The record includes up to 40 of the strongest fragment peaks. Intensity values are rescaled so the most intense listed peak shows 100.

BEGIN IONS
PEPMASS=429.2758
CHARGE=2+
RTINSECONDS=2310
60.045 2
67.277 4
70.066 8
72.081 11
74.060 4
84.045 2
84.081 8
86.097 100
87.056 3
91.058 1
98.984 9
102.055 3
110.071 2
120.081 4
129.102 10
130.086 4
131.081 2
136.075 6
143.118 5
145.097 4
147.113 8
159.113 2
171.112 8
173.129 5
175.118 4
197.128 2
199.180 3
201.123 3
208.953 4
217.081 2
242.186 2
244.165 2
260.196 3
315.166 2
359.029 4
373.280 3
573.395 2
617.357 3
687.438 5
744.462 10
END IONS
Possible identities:
* LGNSLLLK [secure]
Modifications: none; Monoisotopic mass: 856.5382 Da; Error: -1.3 ppm; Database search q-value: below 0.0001; Protein match: Cleavage and polyadenylation specificity factor subunit 1 (CPSF1, Q10570); Protein positions: 388-395; Residues whose order the peaks leave open: S4-L5
Interpreted peaks: imm(L/I) 86.097 | y7 744.462 | y1-H2O 129.102 | b2 171.112 | imm(K-NH3) 84.081 | y1 147.113 | a2 143.118 | y6 687.438 | internal-SL-CO 173.129 | y1-NH3 130.086 | imm(N) 87.056 | y2 260.196 | y3 373.280 | internal-SL 201.123 | y5 573.395 | internal-NSL 315.166 | imm(S) 60.045 | y2-H2O 242.186

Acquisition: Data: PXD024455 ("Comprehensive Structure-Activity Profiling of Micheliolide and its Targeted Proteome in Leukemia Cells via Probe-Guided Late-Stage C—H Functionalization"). In terms of species, the sample is from Homo sapiens. Sample details: strain: M9-ENL1; material: cell lysate; extract: neutravidin pull-down with biotinylated micheliolide probe. Cleaved with trypsin. Data were collected with HCD fragmentation on Q Exactive Plus.